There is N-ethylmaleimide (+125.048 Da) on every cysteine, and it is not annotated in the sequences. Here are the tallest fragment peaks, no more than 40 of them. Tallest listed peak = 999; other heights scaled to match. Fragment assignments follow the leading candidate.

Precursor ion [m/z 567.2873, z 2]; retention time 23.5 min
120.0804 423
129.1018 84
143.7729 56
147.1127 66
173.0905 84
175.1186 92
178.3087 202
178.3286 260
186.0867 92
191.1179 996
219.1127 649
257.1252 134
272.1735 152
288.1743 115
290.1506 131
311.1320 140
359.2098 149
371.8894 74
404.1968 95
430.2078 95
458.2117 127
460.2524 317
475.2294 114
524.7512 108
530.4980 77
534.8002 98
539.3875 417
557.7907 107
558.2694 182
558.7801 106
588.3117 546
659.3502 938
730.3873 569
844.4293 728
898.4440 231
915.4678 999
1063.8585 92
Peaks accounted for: 175.1186 y1, 272.1735 y2, 359.2098 y3, 460.2524 y4, 588.3117 y5, 659.3502 y6, 730.3873 y7, 844.4293 y8, 915.4678 y9, 219.1127 b2, 290.1506 b3, 404.1968 b4, 475.2294 b5, 898.4440 y9-NH3, 191.1179 a2, 558.7801 p-NH3(2+), 186.0867 AN internal, 257.1252 ANA internal, 120.0804 imm F
Leading candidate: AFANAAQTSPR (almost certain)
PTMs: none | Calculated mass: 1132.5625 Da | Error: -2.2 ppm | Intensity explained: 76% | Cleavages seen: 9 of 10 | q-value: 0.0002

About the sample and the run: The study's record names Yarrowia lipolytica and Rhodotorula toruloides. Protease used: trypsin. Precursor fragmentation: HCD.